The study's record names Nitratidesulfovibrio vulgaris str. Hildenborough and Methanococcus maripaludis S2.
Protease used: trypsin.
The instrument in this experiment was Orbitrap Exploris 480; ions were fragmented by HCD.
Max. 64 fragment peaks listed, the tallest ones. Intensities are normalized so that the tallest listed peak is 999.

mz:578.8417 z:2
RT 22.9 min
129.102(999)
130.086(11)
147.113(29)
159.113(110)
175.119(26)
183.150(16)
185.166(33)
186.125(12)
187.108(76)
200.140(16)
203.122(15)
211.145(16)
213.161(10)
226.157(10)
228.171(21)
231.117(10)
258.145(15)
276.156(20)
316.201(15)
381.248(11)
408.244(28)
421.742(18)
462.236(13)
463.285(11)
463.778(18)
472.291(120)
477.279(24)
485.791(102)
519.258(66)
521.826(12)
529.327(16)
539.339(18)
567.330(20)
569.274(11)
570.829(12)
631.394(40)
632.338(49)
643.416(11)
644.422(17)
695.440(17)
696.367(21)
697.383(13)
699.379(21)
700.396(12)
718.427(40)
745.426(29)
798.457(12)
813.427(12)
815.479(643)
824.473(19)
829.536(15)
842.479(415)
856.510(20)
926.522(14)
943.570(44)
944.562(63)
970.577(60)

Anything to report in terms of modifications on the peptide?
The answer is no.

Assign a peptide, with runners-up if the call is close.
SVKPLIGWEK
Confidence in the match: 0.99

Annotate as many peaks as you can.
y1-18 129.102
y1-17 130.086
y1 147.113
a2 159.113
b2 187.108
y2-18 258.145
y2 276.156
int(PLIG) 381.248
y7^2 421.742
y3 462.236
y8-17^2 477.279
y8^2 485.791
y4 519.258
int(PLIGW) 567.330
y5 632.338
b7 695.440
y6 745.426
y7-18 824.473
y7 842.479
y8 970.577

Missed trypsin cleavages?
None.

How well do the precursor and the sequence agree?
The computed m/z is 578.8399; the error is therefore +3.2 ppm.

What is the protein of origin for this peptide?
Bifunctional NADP phosphatase/NAD kinase (MMP1489, Q6LX63, Methanococcus maripaludis), residues 17 to 26.

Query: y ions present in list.
y1, y2, y3, y4, y5, y6, y7 and y8.